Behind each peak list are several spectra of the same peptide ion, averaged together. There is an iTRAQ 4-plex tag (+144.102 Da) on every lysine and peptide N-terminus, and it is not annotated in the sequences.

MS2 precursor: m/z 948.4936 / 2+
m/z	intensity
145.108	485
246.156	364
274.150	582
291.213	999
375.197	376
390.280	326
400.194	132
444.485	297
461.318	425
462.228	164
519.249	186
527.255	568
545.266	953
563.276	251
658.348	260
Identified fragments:
- y(1), 291.21
- y(2), 390.28
- y(3), 461.32
- b(1), 274.15
- b(2), 375.20
- b(3), 462.23
- b(4), 563.28
- b(4)-H2O, 545.27
- b(5)-H2O, 658.35
- a(1), 246.16
- whole tag, 145.11
Candidates: {"ETSTIVGDGSTQDAVK": "highly likely, 90%"}
Calculated monoisotopic mass: 1894.9727 Da; Protein match: Chaperonin 60 subunit beta 1, chloroplastic (CPN60B1, P21240); Position in protein: 382-397; Stretches of unproven order: I5-D13

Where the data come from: Derived from Arabidopsis thaliana. Acquired with HCD fragmentation.